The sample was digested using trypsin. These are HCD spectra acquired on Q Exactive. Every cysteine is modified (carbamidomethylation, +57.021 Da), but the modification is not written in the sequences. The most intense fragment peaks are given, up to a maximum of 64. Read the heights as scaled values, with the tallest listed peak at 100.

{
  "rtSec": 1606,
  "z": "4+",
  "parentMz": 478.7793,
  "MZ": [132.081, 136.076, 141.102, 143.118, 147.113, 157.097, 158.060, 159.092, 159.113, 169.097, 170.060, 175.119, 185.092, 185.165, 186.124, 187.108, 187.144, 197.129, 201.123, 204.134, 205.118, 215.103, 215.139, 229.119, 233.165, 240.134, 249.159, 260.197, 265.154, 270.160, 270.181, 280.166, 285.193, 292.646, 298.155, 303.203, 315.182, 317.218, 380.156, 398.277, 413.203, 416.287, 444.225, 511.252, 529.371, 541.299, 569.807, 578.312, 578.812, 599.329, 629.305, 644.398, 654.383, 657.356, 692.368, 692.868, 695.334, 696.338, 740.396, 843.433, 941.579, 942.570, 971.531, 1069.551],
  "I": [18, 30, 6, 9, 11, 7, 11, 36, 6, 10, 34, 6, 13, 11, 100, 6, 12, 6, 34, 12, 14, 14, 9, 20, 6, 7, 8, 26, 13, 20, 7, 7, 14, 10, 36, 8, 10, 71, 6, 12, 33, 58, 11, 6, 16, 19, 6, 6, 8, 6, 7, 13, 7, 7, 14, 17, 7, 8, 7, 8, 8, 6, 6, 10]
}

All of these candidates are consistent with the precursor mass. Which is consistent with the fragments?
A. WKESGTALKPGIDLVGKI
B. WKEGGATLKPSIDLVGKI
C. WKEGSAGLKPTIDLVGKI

WKEGGATLKPSIDLVGKI, option B. Matches among the b and y ions: 10 for A, 13 for B and 10 for C.

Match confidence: firm
Fragment annotation: immonium W at 159.092; y3^2+ at 159.113; y2 at 260.197; int LVG at 270.181; int VGK at 285.193; b2-NH3 at 298.155; b2 at 315.182; y3 at 317.218; y4-H2O at 398.277; int PSID at 413.203; y4 at 416.287; b3 at 444.225; y5 at 529.371; b11^2+ at 578.312; b11^2+ 13C at 578.812; b6 at 629.305; y6 at 644.398; b13^2+ at 692.368; b13^2+ 13C at 692.868; b14-NH3^2+ at 740.396; b8 at 843.433; b9 at 971.531